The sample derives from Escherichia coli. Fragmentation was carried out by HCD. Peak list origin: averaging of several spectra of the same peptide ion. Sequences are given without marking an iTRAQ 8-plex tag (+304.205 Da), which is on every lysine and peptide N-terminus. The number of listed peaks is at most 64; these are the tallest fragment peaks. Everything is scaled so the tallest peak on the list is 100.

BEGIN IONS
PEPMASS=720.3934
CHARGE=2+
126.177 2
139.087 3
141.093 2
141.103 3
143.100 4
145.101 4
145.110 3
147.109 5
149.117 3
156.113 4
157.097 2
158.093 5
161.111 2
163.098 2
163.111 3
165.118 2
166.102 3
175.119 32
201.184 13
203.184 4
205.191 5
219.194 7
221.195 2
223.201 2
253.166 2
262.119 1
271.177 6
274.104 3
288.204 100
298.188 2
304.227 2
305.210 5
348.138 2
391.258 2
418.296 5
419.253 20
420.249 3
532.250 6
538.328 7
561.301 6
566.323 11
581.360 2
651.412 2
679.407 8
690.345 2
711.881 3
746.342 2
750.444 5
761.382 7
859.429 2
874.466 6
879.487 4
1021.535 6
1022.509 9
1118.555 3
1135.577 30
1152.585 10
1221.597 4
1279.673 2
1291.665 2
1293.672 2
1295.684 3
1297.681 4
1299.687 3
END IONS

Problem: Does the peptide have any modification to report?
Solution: No, none.

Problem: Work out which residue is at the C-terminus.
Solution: R, that is, arginine.

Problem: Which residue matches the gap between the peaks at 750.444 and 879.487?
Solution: Observed difference: 129.043. Matching residue: glutamate (E). Residue mass: 129.043.

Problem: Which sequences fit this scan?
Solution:
1. NFLAETGDIR	very strong

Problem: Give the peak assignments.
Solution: y1 at 175.12; y2 at 288.20; y5 at 561.30; y6 at 690.35; y7 at 761.38; y8 at 874.47; y9 at 1021.54; b1 at 419.25; b2 at 566.32; b3 at 679.41; b4 at 750.44; b5 at 879.49; b8 at 1152.59; y1-NH3 at 158.09; y2-NH3 at 271.18; a1 at 391.26; a2 at 538.33; a3 at 651.41; precursor-NH3^2+ at 711.88; TGD internal at 274.10; whole tag at 305.21; b1 iso1 at 420.25